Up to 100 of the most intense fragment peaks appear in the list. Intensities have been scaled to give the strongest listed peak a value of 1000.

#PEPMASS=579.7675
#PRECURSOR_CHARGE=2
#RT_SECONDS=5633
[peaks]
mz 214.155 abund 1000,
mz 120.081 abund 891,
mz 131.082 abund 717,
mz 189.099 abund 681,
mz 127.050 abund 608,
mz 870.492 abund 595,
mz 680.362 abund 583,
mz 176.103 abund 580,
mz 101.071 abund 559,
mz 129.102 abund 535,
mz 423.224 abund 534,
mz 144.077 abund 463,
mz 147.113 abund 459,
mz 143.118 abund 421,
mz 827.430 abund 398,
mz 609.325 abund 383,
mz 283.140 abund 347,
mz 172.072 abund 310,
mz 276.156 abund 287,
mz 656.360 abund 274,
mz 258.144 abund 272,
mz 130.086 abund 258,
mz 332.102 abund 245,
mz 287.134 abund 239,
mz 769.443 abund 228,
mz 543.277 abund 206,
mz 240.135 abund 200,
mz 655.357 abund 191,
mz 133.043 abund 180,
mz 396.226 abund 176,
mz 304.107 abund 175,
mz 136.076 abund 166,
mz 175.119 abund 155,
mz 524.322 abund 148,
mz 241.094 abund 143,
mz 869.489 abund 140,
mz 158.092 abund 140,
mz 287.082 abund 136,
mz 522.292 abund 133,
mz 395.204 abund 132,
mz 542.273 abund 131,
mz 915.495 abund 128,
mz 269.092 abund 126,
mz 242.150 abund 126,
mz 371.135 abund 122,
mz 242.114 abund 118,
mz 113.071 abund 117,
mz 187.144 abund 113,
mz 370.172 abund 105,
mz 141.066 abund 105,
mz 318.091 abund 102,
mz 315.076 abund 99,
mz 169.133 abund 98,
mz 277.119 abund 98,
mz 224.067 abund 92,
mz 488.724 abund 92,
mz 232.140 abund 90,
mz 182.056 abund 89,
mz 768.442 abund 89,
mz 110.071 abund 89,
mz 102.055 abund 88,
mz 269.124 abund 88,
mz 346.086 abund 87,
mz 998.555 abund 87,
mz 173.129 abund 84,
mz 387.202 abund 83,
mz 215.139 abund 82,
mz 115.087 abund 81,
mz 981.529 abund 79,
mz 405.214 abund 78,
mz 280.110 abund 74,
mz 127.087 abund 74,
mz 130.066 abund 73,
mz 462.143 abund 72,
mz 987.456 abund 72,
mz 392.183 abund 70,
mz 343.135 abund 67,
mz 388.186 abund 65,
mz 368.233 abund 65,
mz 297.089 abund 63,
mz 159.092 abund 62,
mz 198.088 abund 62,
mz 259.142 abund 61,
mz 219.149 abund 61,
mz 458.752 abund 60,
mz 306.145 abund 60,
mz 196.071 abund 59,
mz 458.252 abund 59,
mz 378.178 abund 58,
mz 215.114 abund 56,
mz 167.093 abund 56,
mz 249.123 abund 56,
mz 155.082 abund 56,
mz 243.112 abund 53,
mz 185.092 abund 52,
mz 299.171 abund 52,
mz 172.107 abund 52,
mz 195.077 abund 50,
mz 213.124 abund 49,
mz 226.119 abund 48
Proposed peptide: (cam)-NC(cam)FASVFEK
Confidence: strong, 85%
Close rivals: none
PTMs: carbamidomethylation on the N-terminus and carbamidomethylation on C2; Precursor error: +2.5 ppm; Bond coverage: 8 of 8; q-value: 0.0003; From protein: Actin-related protein 2/3 complex subunit 2 (ARPC2, O15144); Precursor neutral mass: 1157.520 Da; Residues the ladder does not order: none
Peak labels: imm(E) 102.055, imm(F) 120.081, y1-H2O 129.102, y1-NH3 130.086, imm(C(cam)) 133.043, a1 144.077, y1 147.113, b1 172.072, y2-H2O 258.144, y2 276.156, a2 304.107, int(FAS) 306.145, b2-NH3 315.076, b2 332.102, y3-H2O 405.214, y3 423.224, b3-NH3 462.143, y4 522.292, y5 609.325, y6 680.362, y7 827.430, y8 987.456

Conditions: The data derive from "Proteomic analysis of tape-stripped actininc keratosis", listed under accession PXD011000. Organism of origin: Homo sapiens. Tape-stripped stratum corneum; RapiGest extraction with sonication and heating, TCEP reduction, iodoacetamide alkylation, trypsin digestion, Oasis HLB desalting; label-free LC-MS/MS on Q Exactive. Recorded for this sample: material: skin stratum corneum (tape strip); clinical group: actinic keratosis lesion. The peptides come from proteins digested with trypsin. The instrument was Q Exactive, and the fragmentation method was HCD.